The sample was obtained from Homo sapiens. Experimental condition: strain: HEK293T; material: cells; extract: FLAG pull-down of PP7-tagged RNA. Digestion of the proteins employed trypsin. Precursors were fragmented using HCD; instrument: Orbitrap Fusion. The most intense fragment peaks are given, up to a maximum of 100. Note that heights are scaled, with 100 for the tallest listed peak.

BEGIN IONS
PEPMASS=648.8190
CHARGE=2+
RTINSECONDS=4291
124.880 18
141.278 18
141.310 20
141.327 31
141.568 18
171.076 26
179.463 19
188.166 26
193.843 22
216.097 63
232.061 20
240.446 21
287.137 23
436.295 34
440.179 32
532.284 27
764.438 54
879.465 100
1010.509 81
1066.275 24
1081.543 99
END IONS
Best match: NTAMDAQEALAR[+6.0201]
Estimated confidence: good
Modifications: a heavy SILAC label on R12; Theoretical neutral mass: 1295.6235 Da; Mass error: -0.1 ppm; Organism: Homo sapiens; Observed mass: 1295.623 Da
Peaks accounted for: 436.295 [y4]; 764.438 [y7]; 879.465 [y8]; 1010.509 [y9]; 1081.543 [y10]; 216.097 [b2]; 287.137 [b3]